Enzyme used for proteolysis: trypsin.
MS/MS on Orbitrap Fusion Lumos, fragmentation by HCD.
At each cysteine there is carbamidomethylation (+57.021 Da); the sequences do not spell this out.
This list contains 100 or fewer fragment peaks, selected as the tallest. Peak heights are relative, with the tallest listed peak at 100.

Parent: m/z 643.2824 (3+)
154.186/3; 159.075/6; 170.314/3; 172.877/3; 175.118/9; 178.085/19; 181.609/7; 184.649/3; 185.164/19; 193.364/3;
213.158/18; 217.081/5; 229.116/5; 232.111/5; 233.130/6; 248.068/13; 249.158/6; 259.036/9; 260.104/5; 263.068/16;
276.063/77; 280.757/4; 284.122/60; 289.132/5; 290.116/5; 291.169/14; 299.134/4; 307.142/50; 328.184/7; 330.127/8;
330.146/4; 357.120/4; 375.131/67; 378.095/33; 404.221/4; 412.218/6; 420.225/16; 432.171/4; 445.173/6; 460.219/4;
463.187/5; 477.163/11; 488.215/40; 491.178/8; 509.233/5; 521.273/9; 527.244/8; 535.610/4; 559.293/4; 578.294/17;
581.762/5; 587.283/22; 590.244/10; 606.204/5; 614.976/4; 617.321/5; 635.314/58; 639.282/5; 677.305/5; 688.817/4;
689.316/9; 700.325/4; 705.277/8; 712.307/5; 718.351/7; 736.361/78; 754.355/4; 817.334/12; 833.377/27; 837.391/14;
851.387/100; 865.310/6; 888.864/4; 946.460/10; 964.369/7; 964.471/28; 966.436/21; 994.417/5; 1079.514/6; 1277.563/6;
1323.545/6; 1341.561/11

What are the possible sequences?
DCVLVDDM[Oxidation]IDTGGTLCK
Chance of being right: 0.99

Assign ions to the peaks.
{"307.14": "y2", "420.23": "y3", "521.27": "y4", "578.29": "y5", "635.31": "y6", "736.36": "y7", "851.39": "y8", "964.47": "y9", "1341.56": "y12", "276.06": "b2", "375.13": "b3", "488.22": "b4", "587.28": "b5", "817.33": "b7", "964.37": "b8", "289.13": "y2-18", "290.12": "y2-17", "718.35": "y7-18", "833.38": "y8-18", "946.46": "y9-18", "1277.56": "y12-64", "1323.55": "y12-18", "712.31": "y13-17(2+)", "357.12": "b3-18", "248.07": "a2", "460.22": "a4", "159.08": "internal TG", "185.16": "internal VL-28", "213.16": "internal VL", "217.08": "internal DT", "229.12": "internal ID", "232.11": "internal CV-28", "260.10": "internal CV", "263.07": "internal DM[Oxidation]", "328.18": "internal LVD", "330.13": "internal VDD", "378.10": "internal DDM[Oxidation]", "477.16": "internal VDDM[Oxidation]", "491.18": "internal DDM[Oxidation]I"}

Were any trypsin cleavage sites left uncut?
It has none.

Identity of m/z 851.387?
The peak at m/z 851.387 comes from y8, that is, the last 8 residues (DTGGTLCK), charge 1+.

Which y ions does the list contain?
y2, y3, y4, y5, y6, y7, y8, y9 and y12.

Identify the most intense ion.
At m/z 851.387 the ion is y8, which denotes the last 8 residues (DTGGTLCK), charge 1+.